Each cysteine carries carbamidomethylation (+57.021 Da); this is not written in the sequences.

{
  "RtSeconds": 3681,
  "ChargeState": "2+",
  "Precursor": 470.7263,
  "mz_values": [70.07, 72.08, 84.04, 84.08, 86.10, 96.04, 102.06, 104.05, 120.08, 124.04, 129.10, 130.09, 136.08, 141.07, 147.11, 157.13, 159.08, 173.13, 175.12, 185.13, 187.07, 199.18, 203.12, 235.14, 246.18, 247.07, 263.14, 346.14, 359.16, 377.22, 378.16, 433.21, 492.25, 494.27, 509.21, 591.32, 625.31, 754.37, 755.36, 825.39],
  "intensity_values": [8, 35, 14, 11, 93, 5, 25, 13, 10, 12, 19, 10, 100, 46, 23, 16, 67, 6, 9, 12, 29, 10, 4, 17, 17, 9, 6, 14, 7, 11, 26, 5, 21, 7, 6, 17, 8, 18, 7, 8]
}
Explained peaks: 147.11 (y1); 246.18 (y2); 377.22 (y3); 492.25 (y4); 591.32 (y5); 187.07 (b2); 129.10 (y1-H2O); 130.09 (y1-NH3); 433.21 (y7-H2O++); 159.08 (a2); 235.14 (YV-CO internal); 247.07 (DM internal); 263.14 (YV internal); 346.14 (VDM internal); 378.16 (YVD internal); 509.21 (YVDM internal); 72.08 (immonium V); 84.04 (immonium E-H2O); 84.08 (immonium K-NH3); 102.06 (immonium E); 104.05 (immonium M); 136.08 (immonium Y)
ID: GEYVDMVK
Probability: 0.99
Mods: none; Formula: C41H65N9O14S; Calculated monoisotopic mass: 939.4372 Da; Measured neutral mass: 939.438 Da

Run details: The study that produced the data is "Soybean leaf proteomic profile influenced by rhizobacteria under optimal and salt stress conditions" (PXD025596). Species: Glycine max. Soybean seeds were inoculated with the rhizobacteria Rhizobium sp. SL42, Hydrogenophaga sp. SL48, or both, with or without Bradyrhizobium japonicum, and grown under optimal or 150 mM NaCl conditions. Leaf proteomes were compared between inoculated and control plants to study growth promotion and salt stress responses. Sample details: material: leaf; setting: growth chamber, vermiculite; time: 28 days after planting. Proteolytic enzyme: trypsin. Data were collected on Q Exactive HF.